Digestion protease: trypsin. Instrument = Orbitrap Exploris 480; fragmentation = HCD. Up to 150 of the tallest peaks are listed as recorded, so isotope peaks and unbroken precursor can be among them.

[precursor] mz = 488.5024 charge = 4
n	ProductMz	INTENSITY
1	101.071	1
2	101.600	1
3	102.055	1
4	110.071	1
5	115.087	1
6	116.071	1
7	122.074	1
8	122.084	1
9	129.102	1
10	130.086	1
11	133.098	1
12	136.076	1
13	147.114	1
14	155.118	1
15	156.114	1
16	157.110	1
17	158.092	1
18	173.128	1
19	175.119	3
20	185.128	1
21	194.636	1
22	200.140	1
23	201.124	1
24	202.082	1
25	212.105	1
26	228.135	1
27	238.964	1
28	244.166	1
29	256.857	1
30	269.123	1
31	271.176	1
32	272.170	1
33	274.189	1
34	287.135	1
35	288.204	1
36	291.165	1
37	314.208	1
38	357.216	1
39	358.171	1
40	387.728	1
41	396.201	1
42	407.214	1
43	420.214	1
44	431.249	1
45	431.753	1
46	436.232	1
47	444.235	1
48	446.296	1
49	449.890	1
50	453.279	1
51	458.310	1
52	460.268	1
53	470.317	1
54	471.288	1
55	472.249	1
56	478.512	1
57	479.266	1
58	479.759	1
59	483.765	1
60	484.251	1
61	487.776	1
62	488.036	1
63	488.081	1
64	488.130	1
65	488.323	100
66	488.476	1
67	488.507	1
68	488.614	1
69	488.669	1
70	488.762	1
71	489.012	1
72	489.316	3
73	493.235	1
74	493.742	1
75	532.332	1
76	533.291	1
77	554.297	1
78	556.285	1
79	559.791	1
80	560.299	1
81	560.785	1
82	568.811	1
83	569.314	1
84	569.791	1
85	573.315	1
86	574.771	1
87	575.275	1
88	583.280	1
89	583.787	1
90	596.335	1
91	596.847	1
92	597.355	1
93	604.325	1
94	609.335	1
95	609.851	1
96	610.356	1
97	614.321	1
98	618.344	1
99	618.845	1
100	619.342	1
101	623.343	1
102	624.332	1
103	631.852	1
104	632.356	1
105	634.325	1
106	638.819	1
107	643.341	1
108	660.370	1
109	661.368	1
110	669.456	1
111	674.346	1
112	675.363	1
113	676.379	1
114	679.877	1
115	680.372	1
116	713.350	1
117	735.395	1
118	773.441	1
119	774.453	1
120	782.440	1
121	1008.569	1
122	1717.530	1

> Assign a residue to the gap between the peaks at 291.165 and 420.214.
Observed 129.049, residue mass 129.043, matched to glutamate (E).

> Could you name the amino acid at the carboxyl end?
Lysine, written K.

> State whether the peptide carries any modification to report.
Nope.

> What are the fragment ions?
  147.114 y1 +K
  291.165 y3 +SG
  420.214 y4 +E
  533.291 y5 +L
  604.325 y6 +A
  675.363 y7 +A
  483.765 y9²⁺ +YK
  569.791 y11²⁺ +GD
  556.285 b5
  407.214 b7²⁺ +KE
  493.235 b9²⁺ +GD
  574.771 b10²⁺ +Y
  638.819 b11²⁺ +K
  674.346 b12²⁺ +A
  449.890 b12³⁺
  583.280 b16³⁺
  129.102 y1-H2O
  130.086 y1-NH3
  560.785 y11-H2O²⁺
  115.087 a2
  484.251 prec-NH3⁴⁺
  101.071 immonium Q
  102.055 immonium E
  136.076 immonium Y
  575.275 b10²⁺ isotope

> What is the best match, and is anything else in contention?
AARQEKEGDYKAALESGK - high

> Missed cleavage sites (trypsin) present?
3, C-terminal to R3, K6 and K11.